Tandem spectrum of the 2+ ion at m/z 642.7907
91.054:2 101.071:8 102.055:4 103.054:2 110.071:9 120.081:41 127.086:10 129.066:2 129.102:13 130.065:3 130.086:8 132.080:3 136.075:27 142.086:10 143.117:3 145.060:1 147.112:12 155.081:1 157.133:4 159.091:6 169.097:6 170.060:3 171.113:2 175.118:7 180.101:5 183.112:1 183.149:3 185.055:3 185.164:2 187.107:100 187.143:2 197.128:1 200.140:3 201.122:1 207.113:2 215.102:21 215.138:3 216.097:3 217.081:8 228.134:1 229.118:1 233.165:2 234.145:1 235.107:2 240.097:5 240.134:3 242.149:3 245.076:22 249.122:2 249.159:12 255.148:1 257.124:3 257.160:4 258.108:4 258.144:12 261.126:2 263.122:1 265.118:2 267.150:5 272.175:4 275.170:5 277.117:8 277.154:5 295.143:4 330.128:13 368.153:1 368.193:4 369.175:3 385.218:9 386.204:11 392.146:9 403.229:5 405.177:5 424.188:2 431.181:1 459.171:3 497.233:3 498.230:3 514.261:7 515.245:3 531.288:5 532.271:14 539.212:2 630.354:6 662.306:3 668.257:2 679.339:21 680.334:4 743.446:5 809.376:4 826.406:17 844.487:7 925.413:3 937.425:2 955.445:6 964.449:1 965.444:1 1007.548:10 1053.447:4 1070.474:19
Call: DVDEFFEQQK
Match confidence: firm
Alternatives: nothing close
Theoretical neutral mass: 1283.5670 Da
Precursor mass error: -0.1 ppm
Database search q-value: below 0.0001
Protein: SNX5_6_32 (MEDL_42952, A0A8S3TG69)
Protein positions: 479-488
Order not shown by the fragments: D1-V2
Annotated peaks: imm Q at 101.071, imm E at 102.055, imm F at 120.081, y1-H2O at 129.102, y1-NH3 at 130.086, y1 at 147.112, a2 at 187.107, b2 at 215.102, internal DE-CO at 217.081, internal EQ-H2O at 240.097, internal DE at 245.076, internal EF-CO at 249.122, internal QQ at 257.124, y2-H2O at 257.160, internal EQ at 258.108, y2-NH3 at 258.144, internal FF-CO at 267.150, y2 at 275.170, internal EF at 277.117, internal FF at 295.143, b3 at 330.128, y3-H2O at 385.218, y3-NH3 at 386.204, internal DEF at 392.146, y3 at 403.229, internal FEQ at 405.177, internal EFF at 424.188, b4 at 459.171, y4-H2O at 514.261, y4-NH3 at 515.245, y4 at 532.271, internal DEFF at 539.212, y5-NH3 at 662.306, y5 at 679.339, y6-NH3 at 809.376, y6 at 826.406, y7 at 955.445, y8-NH3 at 1053.447, y8 at 1070.474

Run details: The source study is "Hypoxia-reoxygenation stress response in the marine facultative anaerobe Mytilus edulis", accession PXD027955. The sample analysed here came from Mytilus edulis. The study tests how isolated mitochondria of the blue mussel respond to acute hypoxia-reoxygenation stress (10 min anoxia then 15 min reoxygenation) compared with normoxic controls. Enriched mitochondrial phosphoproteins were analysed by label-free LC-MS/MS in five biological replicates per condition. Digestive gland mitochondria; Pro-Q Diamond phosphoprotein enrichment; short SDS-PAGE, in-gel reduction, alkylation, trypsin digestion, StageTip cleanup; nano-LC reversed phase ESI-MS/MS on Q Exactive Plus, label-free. Peptides were generated by digestion with trypsin.